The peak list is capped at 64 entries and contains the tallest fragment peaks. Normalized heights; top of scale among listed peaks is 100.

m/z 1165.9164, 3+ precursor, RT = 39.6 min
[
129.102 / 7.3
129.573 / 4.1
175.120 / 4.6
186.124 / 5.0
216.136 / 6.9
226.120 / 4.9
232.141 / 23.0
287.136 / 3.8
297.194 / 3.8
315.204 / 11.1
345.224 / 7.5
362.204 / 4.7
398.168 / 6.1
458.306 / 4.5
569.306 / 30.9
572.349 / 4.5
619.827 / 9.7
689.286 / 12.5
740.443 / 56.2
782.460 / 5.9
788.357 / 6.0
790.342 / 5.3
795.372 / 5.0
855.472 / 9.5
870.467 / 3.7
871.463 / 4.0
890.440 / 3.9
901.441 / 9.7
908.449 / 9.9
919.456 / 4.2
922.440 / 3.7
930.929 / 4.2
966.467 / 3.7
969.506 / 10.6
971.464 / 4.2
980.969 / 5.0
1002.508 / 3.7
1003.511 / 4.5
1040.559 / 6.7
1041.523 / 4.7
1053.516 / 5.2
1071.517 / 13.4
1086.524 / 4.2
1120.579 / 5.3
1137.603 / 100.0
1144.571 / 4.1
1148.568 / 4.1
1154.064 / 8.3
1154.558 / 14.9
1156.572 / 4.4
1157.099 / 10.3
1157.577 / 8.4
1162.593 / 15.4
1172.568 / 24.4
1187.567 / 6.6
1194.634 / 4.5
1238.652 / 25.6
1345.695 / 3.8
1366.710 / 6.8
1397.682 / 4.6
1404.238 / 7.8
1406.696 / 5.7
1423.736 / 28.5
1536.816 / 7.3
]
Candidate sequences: {"SKVW[+15.9949]YDIYTPQSFGGDVIGQTPANDPANLIGR": "70%", "something else": "30%"}
Precursor neutral mass: 3494.727 Da
Peak assignments:
[
129.102 / 7.3 <n/a>
129.573 / 4.1 <n/a>
175.120 / 4.6 <y1>
186.124 / 5.0 <n/a>
216.136 / 6.9 <b2>
226.120 / 4.9 <internal PQ>
232.141 / 23.0 <y2>
287.136 / 3.8 <internal GQT>
297.194 / 3.8 <b3-H2O>
315.204 / 11.1 <b3>
345.224 / 7.5 <y3>
362.204 / 4.7 <n/a>
398.168 / 6.1 <internal PAND>
458.306 / 4.5 <y4>
569.306 / 30.9 <y11^2+>
572.349 / 4.5 <y5>
619.827 / 9.7 <y12^2+>
689.286 / 12.5 <n/a>
740.443 / 56.2 <y7>
782.460 / 5.9 <n/a>
788.357 / 6.0 <n/a>
790.342 / 5.3 <n/a>
795.372 / 5.0 <b6>
855.472 / 9.5 <y8>
870.467 / 3.7 <n/a>
871.463 / 4.0 <n/a>
890.440 / 3.9 <b7-H2O>
901.441 / 9.7 <n/a>
908.449 / 9.9 <b7>
919.456 / 4.2 <n/a>
922.440 / 3.7 <n/a>
930.929 / 4.2 <b16^2+>
966.467 / 3.7 <n/a>
969.506 / 10.6 <y9>
971.464 / 4.2 <b17-H2O^2+>
980.969 / 5.0 <n/a>
1002.508 / 3.7 <n/a>
1003.511 / 4.5 <n/a>
1040.559 / 6.7 <y10>
1041.523 / 4.7 <y21-NH3^2+>
1053.516 / 5.2 <b8-H2O>
1071.517 / 13.4 <b8>
1086.524 / 4.2 <n/a>
1120.579 / 5.3 <y11-NH3>
1137.603 / 100.0 <y11>
1144.571 / 4.1 <a9>
1148.568 / 4.1 <n/a>
1154.064 / 8.3 <y23-NH3^2+>
1154.558 / 14.9 <b9-H2O>
1156.572 / 4.4 <n/a>
1157.099 / 10.3 <n/a>
1157.577 / 8.4 <n/a>
1162.593 / 15.4 <y23^2+>
1172.568 / 24.4 <b9>
1187.567 / 6.6 <n/a>
1194.634 / 4.5 <n/a>
1238.652 / 25.6 <y12>
1345.695 / 3.8 <n/a>
1366.710 / 6.8 <y13>
1397.682 / 4.6 <b11>
1404.238 / 7.8 <n/a>
1406.696 / 5.7 <y14-NH3>
1423.736 / 28.5 <y14>
1536.816 / 7.3 <y15>
]

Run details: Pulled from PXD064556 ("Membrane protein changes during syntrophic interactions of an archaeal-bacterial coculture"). The study's record names Nitratidesulfovibrio vulgaris str. Hildenborough and Methanococcus maripaludis S2. Sample conditions: treatment: monoculture; material: whole cells; medium: CCMA medium, anaerobic, 37 °C; time: stationary phase. Proteolytic enzyme: trypsin. Instrument: Orbitrap Exploris 480 (fragmentation by HCD).